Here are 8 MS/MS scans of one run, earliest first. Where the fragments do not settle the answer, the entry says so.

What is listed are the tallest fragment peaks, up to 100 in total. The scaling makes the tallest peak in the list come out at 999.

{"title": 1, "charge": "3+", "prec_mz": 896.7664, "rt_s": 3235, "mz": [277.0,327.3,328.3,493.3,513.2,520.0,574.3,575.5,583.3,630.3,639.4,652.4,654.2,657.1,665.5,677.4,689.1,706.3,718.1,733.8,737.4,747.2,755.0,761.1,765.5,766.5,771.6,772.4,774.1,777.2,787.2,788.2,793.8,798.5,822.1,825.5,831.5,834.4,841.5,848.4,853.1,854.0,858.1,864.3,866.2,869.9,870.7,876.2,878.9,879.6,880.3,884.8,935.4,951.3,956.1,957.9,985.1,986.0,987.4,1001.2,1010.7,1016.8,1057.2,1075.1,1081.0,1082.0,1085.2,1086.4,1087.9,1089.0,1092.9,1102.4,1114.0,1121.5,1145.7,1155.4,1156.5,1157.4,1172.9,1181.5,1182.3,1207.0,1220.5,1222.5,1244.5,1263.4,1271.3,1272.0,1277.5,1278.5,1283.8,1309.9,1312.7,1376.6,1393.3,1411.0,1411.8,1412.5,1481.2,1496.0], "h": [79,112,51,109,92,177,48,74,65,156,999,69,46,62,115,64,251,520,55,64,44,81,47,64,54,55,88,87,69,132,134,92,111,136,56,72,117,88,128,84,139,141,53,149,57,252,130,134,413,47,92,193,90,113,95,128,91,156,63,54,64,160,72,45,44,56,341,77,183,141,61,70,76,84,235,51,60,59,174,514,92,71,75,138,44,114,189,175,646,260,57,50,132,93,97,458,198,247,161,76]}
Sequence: NVIPDTPPS(+79.97)TPLVPSQTSSEWDIK 0.35 or NVIPDT(+79.97)PPSTPLVPSQTSSEWDIK 0.30 or NVIPDTPPST(+79.97)PLVPSQTSSEWDIK 0.30
Positional isomers that this scan does not fully resolve.
From protein: A kinase anchor protein 11 (Akap11, E9Q777) | Protein's organism: Mus musculus
Explained peaks for the leading candidate: 639.4: y11++ | 1277.5: y11 | 706.3: b13++ | 1181.5: y21++ | 878.9: y16-H3PO4++ | 1085.2: b10-NH3 | 1278.5: y11 isotope | 689.1: y12++ | 1411.8: b13 | 1272.0: b23++ | 1222.5: b23-H3PO4++ | 798.5: b15++ | 777.2: y6 | 1312.7: b12 | 951.3: b19-H3PO4++ | 327.3: b3 | 793.8: y14++ | 1376.6: y12 | 834.4: b8 | 1102.4: b10 | 755.0: b14++ | 737.4: b7

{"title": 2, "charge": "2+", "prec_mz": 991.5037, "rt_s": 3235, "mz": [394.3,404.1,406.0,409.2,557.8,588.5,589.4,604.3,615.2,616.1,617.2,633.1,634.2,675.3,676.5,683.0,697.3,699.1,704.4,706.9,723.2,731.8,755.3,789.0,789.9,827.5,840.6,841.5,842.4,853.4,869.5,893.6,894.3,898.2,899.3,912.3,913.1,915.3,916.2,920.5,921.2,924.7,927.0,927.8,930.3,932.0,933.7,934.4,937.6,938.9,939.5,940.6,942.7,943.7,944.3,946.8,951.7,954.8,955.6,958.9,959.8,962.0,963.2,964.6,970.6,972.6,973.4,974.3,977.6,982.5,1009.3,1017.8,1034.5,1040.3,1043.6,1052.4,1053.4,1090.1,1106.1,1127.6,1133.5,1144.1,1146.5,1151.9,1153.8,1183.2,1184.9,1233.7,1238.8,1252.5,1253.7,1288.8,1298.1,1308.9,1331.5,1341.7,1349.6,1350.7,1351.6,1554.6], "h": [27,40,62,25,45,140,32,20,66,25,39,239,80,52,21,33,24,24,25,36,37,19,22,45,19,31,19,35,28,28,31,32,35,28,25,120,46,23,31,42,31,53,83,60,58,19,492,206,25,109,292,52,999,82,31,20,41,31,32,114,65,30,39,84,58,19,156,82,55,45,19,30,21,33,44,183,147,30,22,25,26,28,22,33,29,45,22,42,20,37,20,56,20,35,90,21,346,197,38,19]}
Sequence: (+42.01)-SYINLPTVLPSS(+79.97)PSKTR 0.90
Modified residues: acetylation on the N-terminus and phosphorylation on S12 | Precursor mass error: +0.3 ppm | From protein: Thymidine kinase, cytosolic (Tk1, P04184) | Protein's organism: Mus musculus
Explained peaks: 942.7: prec-H3PO4++ | 1349.6: y12 | 939.5: y8 | 633.1: b5 | 1350.7: y12 isotope | 1052.4: y9 | 588.5: y5 | 912.3: b8-H2O | 1331.5: y12-H2O | 927.0: y16++ | 634.2: b5 isotope | 615.2: b5-H2O | 406.0: b3 | 930.3: b8 | 940.6: y8 isotope | 913.1: b8-H2O isotope | 1043.6: b9 | 404.1: y3 | 1252.5: y11 | 589.4: y5 isotope | 921.2: y8-H2O | 1133.5: y10-H2O | 755.3: y6 | 1253.7: y11 isotope

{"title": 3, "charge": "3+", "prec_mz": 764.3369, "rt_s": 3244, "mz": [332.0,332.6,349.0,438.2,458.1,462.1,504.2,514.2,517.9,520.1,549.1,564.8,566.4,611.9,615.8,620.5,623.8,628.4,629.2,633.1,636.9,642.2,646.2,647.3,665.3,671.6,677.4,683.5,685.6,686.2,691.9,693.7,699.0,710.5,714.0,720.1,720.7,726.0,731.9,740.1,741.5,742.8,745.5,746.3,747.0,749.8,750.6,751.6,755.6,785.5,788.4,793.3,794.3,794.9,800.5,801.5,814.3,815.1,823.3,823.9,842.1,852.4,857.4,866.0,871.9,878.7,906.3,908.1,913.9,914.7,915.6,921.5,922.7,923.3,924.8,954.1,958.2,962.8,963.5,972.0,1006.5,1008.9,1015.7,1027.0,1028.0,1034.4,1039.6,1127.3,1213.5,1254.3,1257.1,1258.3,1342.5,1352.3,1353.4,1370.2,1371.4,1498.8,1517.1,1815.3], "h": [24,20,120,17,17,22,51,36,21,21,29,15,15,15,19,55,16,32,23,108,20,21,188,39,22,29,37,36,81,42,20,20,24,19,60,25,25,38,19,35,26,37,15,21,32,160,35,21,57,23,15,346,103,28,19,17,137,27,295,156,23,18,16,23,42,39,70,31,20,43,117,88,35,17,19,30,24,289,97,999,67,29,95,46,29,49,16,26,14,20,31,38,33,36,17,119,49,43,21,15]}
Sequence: SGSSS(+79.97)PDSEITELKFPSISQD 0.45 or SGSSSPDS(+79.97)EITELKFPSISQD 0.20 or SGSS(+79.97)SPDSEITELKFPSISQD 0.15 or S(+79.97)GSSSPDSEITELKFPSISQD 0.10
Positional isomers that this scan does not fully resolve.
From protein: CTP synthase 1 (Ctps1, P70698) | Protein's organism: Mus musculus
Explained peaks for the leading candidate: 972.0: b18++ | 793.3: y7 | 823.3: b15++ or b16-H3PO4++ | 962.8: b18-H2O++ | 646.2: y6 | 749.8: b14++ | 814.3: b15-H2O++ | 349.0: y3 | 915.6: b17++ | 633.1: y11++ | 794.3: y7 isotope | 1015.7: b19++ | 921.5: y8 | 685.6: b13++ | 1034.4: y9 | 871.9: b16++ | 647.3: y6 isotope | 514.2: b10++ | 549.1: y5 | 332.0: y3-NH3 | 462.1: y4 | 517.9: y9++ | 636.9: b13-H3PO4++

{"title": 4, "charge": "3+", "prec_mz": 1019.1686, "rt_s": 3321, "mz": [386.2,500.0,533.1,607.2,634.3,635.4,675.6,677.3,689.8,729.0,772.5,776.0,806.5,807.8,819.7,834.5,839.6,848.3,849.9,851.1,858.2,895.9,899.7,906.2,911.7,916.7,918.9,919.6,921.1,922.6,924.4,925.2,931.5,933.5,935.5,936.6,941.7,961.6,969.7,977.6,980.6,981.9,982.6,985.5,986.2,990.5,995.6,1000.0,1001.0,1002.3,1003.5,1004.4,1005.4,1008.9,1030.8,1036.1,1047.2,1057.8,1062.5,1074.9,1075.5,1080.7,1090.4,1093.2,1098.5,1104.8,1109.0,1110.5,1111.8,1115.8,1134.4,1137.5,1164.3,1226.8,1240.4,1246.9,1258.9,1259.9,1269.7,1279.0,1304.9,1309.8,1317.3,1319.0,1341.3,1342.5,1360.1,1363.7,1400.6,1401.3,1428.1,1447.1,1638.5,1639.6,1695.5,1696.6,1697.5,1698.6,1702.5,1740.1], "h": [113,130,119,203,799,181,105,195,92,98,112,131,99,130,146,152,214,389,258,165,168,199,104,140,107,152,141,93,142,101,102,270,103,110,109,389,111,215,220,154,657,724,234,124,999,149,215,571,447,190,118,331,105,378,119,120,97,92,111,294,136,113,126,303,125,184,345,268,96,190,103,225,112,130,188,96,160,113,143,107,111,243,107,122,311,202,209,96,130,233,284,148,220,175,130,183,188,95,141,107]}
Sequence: TLS(+79.97)PETITVAPAVGPLSTMSSTTVTEAGTR 0.50 or T(+79.97)LSPETITVAPAVGPLSTMSSTTVTEAGTR 0.15 or TLSPETIT(+79.97)VAPAVGPLSTMSSTTVTEAGTR 0.15 or TLSPET(+79.97)ITVAPAVGPLSTMSSTTVTEAGTR 0.10
Positional isomers that this scan does not fully resolve.
From protein: Serine/threonine-protein kinase WNK1 (Wnk1, P83741) | Protein's organism: Mus musculus
Explained peaks for the leading candidate: 986.2: prec-H3PO4+++ | 634.3: y6 | 981.9: y20++ | 848.3: y17++ | 1341.3: y13 | 1093.2: b10 | 1638.5: y16 | 1342.5: y13 isotope | 1240.4: y12 | 635.4: y6 isotope | 1639.6: y16 isotope | 819.7: y16++ | 1695.5: y17 | 533.1: y5 | 1062.5: b22-H3PO4++ | 933.5: y19++ | 924.4: b9-H3PO4 or y19-H2O++

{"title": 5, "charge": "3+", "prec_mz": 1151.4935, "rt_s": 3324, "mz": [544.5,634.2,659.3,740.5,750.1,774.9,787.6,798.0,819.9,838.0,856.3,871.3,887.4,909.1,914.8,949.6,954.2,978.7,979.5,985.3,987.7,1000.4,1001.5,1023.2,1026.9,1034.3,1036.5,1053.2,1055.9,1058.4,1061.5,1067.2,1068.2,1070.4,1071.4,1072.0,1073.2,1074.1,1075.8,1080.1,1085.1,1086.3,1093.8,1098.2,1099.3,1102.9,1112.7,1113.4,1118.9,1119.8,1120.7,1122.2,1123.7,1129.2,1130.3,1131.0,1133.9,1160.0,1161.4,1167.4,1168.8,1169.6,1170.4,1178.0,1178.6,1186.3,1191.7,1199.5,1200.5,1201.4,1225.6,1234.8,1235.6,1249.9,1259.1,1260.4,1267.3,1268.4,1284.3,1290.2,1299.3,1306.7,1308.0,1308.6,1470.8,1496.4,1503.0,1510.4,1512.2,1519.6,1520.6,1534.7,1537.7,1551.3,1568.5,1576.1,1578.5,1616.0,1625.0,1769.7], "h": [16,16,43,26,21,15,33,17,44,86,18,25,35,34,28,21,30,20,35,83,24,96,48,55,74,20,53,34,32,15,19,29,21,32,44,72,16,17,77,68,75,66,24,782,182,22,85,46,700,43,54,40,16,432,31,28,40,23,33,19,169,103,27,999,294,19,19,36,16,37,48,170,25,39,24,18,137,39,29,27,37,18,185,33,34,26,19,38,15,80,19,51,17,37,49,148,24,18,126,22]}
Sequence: AFS(+79.97)HDSIFIPDGGAESEQTVQAMS(+79.97)QDNILGK 0.75 or AFSHDS(+79.97)IFIPDGGAESEQTVQAMS(+79.97)QDNILGK 0.25
Positional isomers that this scan does not fully resolve.
From protein: Capping protein-inhibiting regulator of actin dynamics (Cracd, Q5PR69) | Protein's organism: Mus musculus
Explained peaks for the leading candidate: 1178.0: y22++ | 1098.2: b9 | 1118.9: prec-H3PO4+++ | 1129.2: y21++ | 1308.0: y24++ | 1099.3: b9 isotope | 1234.8: y23++ | 1168.8: y22-H2O++ | 1576.1: b29-H3PO4++ | 1267.3: y11-NH3 | 1625.0: b29++ | 1000.4: b9-H3PO4 | 838.0: b7 | 985.3: b8 or b18++ | 1519.6: b28-H3PO4++ | 1072.0: y20++ | 1001.5: b9-H3PO4 isotope | 659.3: y6 | 1249.9: b23++ | 1268.4: y11-NH3 isotope | 954.2: y8 | 914.8: y16++ | 871.3: y15++ | 1259.1: y24-H3PO4++ | 856.3: y8-H3PO4

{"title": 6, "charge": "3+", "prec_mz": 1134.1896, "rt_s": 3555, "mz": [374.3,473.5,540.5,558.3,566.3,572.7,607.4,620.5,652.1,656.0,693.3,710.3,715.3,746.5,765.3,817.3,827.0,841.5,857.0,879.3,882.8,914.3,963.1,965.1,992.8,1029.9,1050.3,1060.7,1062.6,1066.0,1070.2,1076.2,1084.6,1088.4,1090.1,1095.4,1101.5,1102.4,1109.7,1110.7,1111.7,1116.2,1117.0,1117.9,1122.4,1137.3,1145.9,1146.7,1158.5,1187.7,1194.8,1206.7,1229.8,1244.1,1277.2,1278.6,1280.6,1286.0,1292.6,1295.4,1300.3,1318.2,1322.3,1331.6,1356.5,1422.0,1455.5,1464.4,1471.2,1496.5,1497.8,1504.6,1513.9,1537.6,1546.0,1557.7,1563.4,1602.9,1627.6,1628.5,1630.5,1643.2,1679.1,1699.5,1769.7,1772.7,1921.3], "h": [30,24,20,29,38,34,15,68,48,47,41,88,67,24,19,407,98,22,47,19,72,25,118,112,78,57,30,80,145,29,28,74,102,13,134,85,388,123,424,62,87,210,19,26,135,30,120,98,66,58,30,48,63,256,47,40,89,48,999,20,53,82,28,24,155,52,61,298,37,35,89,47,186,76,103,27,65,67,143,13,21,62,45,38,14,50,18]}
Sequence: SPPM(+15.99)EMQPPVS(+79.97)PQQSEC(+57.02)NPVGALQELVVQK 0.75 or SPPMEM(+15.99)QPPVS(+79.97)PQQSEC(+57.02)NPVGALQELVVQK 0.15
Positional isomers that this scan does not fully resolve.
From protein: RISC-loading complex subunit TARBP2 (Tarbp2, P97473) | Protein's organism: Mus musculus
Explained peaks for the leading candidate: 1292.6: y23++ | 1109.7: b19++ | 817.3: b7 | 1101.5: prec-H3PO4+++ | 1244.1: y22++ | 1356.5: b12-H2O or y24++ | 1062.6: y19++ | 1627.6: b29++ | 1145.9: y20++ | 1084.6: y10 | 1280.6: y12 | 1060.7: b19-H3PO4++ or b18++ | 715.3: y6 | 374.3: y3 | 558.3: b5 | 914.3: b8 | 1630.5: b14

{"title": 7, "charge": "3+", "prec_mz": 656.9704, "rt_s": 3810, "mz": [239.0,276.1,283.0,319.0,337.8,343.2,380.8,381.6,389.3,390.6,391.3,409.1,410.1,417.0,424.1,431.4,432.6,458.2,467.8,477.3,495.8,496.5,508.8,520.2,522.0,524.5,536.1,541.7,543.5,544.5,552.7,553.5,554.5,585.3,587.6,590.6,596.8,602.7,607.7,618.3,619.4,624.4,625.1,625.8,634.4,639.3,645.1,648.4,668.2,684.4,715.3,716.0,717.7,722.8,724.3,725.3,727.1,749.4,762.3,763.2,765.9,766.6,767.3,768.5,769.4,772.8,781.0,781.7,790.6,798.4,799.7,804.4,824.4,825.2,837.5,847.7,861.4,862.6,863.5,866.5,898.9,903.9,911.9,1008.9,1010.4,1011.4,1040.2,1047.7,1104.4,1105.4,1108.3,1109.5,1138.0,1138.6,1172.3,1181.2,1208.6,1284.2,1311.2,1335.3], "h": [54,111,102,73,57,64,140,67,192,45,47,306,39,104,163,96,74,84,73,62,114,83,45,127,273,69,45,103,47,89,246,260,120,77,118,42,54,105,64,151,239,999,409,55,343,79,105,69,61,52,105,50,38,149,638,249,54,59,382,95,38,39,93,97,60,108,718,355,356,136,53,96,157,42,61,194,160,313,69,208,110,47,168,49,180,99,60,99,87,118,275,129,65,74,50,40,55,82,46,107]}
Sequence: S(+79.97)AGIIEDVGGEVQNMLEK 0.99
Modified residues: phosphorylation on S1 | Precursor mass error: -0.9 ppm | From protein: Synaptonemal complex protein 3 (Sycp3, P70281) | Protein's organism: Mus musculus
Explained peaks: 624.4: prec-H3PO4+++ | 781.0: y14++ | 724.3: y13++ | 762.3: y6 | 790.6: b15++ | 781.7: b15-H2O++ | 634.4: y5 | 409.1: b4 | 552.7: y10++ | 619.4: b13-H3PO4++ | 389.3: y3 | 911.9: b17++ | 861.4: y7 | 824.4: b9-H3PO4 | 798.4: b16-H3PO4++ | 1109.5: b12-H3PO4 | 520.2: y4 | 495.8: y8++ | 276.1: y2 | 715.3: y13-H2O++ | 602.7: y11++ | 431.4: y7++ | 763.2: y6 isotope | 767.3: b8-H3PO4 | 1104.4: y10 | 239.0: b2 | 410.1: b4 isotope

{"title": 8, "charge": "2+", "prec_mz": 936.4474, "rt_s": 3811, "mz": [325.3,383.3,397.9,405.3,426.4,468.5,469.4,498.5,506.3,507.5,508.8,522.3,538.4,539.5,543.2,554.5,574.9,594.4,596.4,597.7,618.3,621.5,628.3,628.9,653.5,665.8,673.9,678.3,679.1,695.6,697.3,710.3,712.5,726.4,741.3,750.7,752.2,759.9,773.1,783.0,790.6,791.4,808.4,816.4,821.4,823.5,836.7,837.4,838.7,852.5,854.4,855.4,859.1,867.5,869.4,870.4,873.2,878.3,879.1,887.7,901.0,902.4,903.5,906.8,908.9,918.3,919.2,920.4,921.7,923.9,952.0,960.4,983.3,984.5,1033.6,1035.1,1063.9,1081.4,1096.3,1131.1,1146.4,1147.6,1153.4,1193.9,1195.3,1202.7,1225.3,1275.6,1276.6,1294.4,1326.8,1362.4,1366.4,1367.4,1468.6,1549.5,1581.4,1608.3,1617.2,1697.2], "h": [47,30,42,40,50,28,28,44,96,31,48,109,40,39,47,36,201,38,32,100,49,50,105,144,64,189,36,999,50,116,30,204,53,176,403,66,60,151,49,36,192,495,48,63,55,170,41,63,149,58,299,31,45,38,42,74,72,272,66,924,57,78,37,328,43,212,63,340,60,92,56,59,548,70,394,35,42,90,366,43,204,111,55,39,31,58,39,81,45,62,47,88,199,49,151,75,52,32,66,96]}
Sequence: AALS(+79.97)SSELLELGDSLMR 0.65 or AALSS(+79.97)SELLELGDSLMR 0.25 or AALSSS(+79.97)ELLELGDSLMR 0.05
Positional isomers that this scan does not fully resolve.
From protein: Ankyrin repeat and IBR domain-containing protein 1 (Ankib1, Q6ZPS6) | Protein's organism: Mus musculus
Explained peaks for the leading candidate: 678.3: y6 | 887.7: prec-H3PO4++ | 983.3: b10-H3PO4 | 791.4: y7 | 741.3: b8-H3PO4 | 1033.6: y9 | 1096.3: b11-H3PO4 | 920.4: y8 | 854.4: b9-H3PO4 | 1146.4: y10 | 1366.4: b13 | 726.4: b7 | 759.9: y14-H3PO4++ | 1468.6: b15-H3PO4 | 1147.6: y10 isotope | 628.3: b7-H3PO4 | 506.3: y4 | 1081.4: b10 | 1362.4: y12 | 1275.6: y11 | 902.4: y8-H2O | 984.5: b10-H3PO4 isotope | 901.0: y16++ | 821.4: b8-H2O | 1153.4: b12-H3PO4 | 1367.4: b13 isotope | 325.3: b4-H3PO4 | 1276.6: y11 isotope | 507.5: y4 isotope | 855.4: b9-H3PO4 isotope

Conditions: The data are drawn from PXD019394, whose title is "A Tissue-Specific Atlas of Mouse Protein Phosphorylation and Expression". The sample originates from Mus musculus. Digestion protease: trypsin. Instrument = LTQ Orbitrap; fragmentation = CID. Fragments were measured at unit resolution, so match them within 0.5 m/z.